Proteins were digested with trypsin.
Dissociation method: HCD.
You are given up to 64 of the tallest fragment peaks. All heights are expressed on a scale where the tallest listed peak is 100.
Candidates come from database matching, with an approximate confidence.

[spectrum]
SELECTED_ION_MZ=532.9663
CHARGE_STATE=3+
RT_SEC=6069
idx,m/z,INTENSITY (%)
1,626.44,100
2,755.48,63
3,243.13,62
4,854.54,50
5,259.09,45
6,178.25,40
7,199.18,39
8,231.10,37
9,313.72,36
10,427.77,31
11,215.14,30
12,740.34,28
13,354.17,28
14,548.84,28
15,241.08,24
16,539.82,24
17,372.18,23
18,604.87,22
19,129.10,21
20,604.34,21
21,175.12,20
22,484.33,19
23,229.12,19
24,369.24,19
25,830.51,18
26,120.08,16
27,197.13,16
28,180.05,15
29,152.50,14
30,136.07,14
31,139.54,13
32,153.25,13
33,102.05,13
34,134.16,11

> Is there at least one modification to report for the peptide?
Nope.

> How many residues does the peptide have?
Residue count: 13.

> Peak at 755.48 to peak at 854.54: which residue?
A residue mass of 99.07, that of valine (V), matches the observed gap of 99.06.

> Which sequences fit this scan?
EELEELVEPLLKR, probability 99%

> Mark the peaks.
102.05 → a(1)
175.12 → y(1)
215.14 → EL-CO internal
229.12 → VE internal
231.10 → a(2)
241.08 → b(2)-H2O
243.13 → EL internal
259.09 → b(2)
313.72 → y(5)++
354.17 → b(3)-H2O
369.24 → y(6)-H2O++
372.18 → b(3)
427.77 → y(7)++
484.33 → y(8)++
548.84 → y(9)++
604.34 → y(10)-H2O++
626.44 → y(5)
755.48 → y(6)
854.54 → y(7)

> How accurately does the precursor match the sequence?
Error in ppm: 0.0 (calculated m/z 532.9663).

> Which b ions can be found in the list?
b2 and b3.

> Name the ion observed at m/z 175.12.
Assignment for m/z 175.12: y(1), i.e. the last residue (R), charge 1+.

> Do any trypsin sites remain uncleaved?
The peptide has 1, after K12.